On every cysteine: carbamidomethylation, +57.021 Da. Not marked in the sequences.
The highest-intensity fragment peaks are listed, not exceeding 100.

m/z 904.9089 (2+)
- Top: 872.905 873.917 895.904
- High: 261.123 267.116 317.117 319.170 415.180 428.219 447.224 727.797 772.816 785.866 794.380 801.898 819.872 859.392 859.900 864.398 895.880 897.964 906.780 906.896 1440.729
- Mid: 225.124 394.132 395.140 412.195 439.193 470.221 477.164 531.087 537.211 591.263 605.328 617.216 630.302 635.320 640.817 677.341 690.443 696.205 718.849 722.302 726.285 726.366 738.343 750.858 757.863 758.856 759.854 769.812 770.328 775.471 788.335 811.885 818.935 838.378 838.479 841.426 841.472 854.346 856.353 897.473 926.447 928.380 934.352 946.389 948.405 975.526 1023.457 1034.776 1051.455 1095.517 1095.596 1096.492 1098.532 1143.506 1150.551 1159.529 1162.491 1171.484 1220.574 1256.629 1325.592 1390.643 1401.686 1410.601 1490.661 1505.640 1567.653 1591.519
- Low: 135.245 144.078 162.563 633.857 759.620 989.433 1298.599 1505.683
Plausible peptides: {"M(ox)FNQLHNNM(ox)LSGAGSR": "probable"}
Modifications: oxidation on M1 and oxidation on M9
Calculated monoisotopic mass: 1807.8094 Da
Bonds covered: 7 of 15
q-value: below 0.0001
From protein: Stimulator of interferon genes protein (Sting1, Q3TBT3)
Protein's organism: Mus musculus
Labelled peaks: 267.12 (a2), 319.17 (y3), 447.22 (y5), 537.21 (b4), 757.86 (y14(2+)), 770.33 (b6-NH3), 794.38 (y8), 895.90 (precursor-H2O(2+)), 1159.53 (y11), 1162.49 (b9), 1298.60 (b11-CH4SO), 1490.66 (b13)

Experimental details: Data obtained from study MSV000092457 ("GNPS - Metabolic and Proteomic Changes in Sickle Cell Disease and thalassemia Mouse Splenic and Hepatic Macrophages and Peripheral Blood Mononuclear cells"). The sample was prepared from Mus musculus. The sample: material: spleen macrophages; health: beta-thalassemia; genotype: Hbbth3/+ (heterozygous beta1/beta2 globin deletion). Proteins were proteolysed with trypsin. Acquired on timsTOF Pro 2.